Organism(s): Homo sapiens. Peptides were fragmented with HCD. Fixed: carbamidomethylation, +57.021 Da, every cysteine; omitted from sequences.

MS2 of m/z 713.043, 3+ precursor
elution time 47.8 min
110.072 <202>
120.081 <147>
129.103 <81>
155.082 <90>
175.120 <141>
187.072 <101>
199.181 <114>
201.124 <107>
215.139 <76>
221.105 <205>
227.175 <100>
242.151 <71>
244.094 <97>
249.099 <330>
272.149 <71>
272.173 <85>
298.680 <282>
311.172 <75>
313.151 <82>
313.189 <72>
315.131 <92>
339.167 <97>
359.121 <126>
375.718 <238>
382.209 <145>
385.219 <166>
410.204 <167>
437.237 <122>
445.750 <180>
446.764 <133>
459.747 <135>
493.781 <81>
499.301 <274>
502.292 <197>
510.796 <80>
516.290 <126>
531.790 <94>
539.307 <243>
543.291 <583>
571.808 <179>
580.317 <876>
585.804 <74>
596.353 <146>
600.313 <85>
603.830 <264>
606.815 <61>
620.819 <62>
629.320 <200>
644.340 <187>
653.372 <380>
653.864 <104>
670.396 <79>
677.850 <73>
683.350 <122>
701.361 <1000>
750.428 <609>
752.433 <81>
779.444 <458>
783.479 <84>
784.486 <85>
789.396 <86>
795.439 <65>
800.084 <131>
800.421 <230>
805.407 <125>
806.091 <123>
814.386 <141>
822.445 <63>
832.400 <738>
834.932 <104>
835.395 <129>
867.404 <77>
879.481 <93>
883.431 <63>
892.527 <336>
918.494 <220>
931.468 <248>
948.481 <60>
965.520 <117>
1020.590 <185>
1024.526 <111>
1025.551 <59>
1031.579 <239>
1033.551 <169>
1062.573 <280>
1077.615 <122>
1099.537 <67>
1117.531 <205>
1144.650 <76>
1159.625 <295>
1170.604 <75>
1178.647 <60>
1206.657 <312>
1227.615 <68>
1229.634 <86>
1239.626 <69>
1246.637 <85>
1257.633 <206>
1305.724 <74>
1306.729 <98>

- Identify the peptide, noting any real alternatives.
  N[Deamidated]LRPPSLLQGEVMGTPSSPR
Estimated confidence: 99%

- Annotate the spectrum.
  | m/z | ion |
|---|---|
| 175.120 | y1+ |
| 201.124 | a2+ |
| 272.149 | y5++ |
| 272.173 | y2+ |
| 315.131 | QGE internal |
| 385.219 | b3+ |
| 446.764 | b8++ |
| 510.796 | b9++ |
| 539.307 | b10++ |
| 543.291 | y5+ |
| 603.830 | b11++ |
| 644.340 | y6+ |
| 653.372 | b12++ |
| 683.350 | y7-H2O+ |
| 701.361 | y7+ |
| 779.444 | b7+ |
| 814.386 | y8-H2O+ |
| 832.400 | y8+ |
| 892.527 | b8+ |
| 931.468 | y9+ |
| 1020.590 | b9+ |
| 1077.615 | b10+ |
| 1099.537 | y11-H2O+ |
| 1117.531 | y11+ |
| 1206.657 | b11+ |
| 1305.724 | b12+ |
| 1306.729 | b12+ 13C |

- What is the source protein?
  von Willebrand factor C and EGF domain-containing protein (VWCE, Q96DN2), residues 353 to 372.

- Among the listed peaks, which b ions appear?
  b3, b7, b8, b9, b10, b11 and b12.